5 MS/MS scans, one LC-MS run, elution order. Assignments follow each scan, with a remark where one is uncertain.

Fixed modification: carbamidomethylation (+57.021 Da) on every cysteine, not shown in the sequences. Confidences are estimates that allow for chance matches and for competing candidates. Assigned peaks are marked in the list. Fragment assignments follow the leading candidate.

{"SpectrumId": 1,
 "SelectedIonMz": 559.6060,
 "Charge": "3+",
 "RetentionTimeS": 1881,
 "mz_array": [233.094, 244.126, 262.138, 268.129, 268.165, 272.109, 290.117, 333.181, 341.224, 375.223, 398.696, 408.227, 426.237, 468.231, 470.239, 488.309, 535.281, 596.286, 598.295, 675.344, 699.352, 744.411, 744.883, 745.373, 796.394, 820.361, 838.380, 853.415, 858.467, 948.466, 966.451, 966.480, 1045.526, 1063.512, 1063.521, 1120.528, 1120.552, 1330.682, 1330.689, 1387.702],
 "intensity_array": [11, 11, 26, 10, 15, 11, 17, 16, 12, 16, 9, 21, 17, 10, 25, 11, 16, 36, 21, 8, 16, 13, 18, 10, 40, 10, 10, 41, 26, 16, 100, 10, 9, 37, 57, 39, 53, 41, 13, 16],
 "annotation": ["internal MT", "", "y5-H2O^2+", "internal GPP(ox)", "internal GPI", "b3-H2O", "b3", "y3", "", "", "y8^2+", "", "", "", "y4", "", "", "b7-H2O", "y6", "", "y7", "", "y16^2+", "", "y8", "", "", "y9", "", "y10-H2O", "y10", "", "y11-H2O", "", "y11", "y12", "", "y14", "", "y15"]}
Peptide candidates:
1) GMTGPIGPP(ox)GPTGAHGEK - very likely
Chemical formula: C71H113N21O24S | Matched intensity: 66% | Bonds covered: 12 of 17 | Order not shown by the fragments: G1-M2, P5-I6, G13-A14, G16-K18

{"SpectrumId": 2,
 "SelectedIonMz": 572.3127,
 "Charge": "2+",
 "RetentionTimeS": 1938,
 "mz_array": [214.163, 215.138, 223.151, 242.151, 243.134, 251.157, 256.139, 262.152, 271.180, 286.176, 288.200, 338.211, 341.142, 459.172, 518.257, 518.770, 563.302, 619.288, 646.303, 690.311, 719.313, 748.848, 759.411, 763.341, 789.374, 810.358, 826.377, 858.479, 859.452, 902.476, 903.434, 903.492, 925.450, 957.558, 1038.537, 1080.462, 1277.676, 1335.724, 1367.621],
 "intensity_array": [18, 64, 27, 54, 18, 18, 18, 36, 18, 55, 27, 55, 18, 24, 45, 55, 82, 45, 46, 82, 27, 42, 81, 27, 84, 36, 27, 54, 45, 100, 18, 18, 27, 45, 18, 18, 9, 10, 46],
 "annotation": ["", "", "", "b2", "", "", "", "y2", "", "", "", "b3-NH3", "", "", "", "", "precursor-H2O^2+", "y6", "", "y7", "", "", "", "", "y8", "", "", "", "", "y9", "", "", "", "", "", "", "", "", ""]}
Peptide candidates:
1) QLIVANAGDSR - likely

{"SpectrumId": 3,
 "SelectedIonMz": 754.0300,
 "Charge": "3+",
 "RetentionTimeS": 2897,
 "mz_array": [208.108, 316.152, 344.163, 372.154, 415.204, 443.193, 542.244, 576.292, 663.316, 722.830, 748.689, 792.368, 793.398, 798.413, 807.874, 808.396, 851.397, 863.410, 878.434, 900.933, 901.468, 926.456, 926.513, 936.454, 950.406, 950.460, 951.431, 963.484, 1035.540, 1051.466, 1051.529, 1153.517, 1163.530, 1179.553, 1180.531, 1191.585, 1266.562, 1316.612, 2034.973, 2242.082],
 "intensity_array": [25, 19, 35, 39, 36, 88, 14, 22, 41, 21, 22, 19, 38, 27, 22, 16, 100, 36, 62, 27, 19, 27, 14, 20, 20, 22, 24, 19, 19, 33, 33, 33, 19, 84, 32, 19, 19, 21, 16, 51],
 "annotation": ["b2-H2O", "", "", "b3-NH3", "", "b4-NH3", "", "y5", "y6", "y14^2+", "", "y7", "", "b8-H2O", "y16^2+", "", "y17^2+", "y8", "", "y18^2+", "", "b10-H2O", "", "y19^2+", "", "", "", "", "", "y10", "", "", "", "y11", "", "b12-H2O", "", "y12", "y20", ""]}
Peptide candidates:
1) QPYAVSGLAGHQTSAESWGTGR - near certain
Chemical formula: C97H146N30O33 | Matched intensity: 55% | Bonds covered: 13 of 21 | Order not shown by the fragments: Q1-P2, G7-L8, A9-G10, T13-S14, W18-R22

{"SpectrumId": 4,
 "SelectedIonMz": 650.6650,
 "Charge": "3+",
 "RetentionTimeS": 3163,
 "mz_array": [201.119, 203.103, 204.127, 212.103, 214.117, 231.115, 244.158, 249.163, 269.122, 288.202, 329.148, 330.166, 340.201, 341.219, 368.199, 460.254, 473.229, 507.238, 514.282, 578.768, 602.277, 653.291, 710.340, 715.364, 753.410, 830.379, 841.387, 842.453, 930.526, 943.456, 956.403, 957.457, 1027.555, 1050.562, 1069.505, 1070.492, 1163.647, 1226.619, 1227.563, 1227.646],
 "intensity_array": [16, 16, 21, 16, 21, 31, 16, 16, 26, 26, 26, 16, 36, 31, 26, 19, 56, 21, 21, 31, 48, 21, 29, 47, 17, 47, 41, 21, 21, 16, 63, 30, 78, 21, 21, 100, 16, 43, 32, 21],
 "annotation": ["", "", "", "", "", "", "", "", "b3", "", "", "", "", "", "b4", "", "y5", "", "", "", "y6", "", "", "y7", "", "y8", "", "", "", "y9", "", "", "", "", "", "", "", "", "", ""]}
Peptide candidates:
1) GPNVDIKGPELDIEGPDGK - very likely
Chemical formula: C84H136N22O31 | Matched intensity: 22% | Bonds covered: 7 of 18 | Order not shown by the fragments: G1-N3, D5-E10, G15-K19

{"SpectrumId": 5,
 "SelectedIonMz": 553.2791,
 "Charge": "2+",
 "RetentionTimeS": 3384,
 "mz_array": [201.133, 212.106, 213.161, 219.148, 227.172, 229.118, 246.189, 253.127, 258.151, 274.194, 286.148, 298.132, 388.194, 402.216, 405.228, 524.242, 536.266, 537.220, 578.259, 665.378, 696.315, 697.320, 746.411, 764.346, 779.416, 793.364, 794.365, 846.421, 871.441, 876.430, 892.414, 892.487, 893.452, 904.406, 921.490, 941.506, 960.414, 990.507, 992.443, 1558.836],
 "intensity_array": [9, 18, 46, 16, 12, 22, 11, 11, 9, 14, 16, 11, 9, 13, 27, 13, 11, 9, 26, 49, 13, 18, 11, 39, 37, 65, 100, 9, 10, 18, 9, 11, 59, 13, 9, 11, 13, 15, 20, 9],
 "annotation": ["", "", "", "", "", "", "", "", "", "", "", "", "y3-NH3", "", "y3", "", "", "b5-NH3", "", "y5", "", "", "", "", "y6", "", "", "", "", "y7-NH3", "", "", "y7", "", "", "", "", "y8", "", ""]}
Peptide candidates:
1) DPNNLFMVR - very likely
Chemical formula: C48H76N14O14S | Matched intensity: 27% | Bonds covered: 5 of 8 | Order not shown by the fragments: L5-F6, M7-R9

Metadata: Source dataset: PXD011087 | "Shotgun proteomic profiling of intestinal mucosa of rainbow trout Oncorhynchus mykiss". Source species: Oncorhynchus mykiss. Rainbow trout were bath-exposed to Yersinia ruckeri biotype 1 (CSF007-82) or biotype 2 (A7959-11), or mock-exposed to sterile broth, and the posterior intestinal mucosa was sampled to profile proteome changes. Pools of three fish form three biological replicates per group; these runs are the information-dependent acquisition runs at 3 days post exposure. Recorded for this sample: material: posterior intestinal mucosa; treatment: mock exposure (sterile tryptic soya broth); time: 3 days post exposure; extract: FASP tryptic digest. Protein cleavage by trypsin. Instrument = TripleTOF 5600.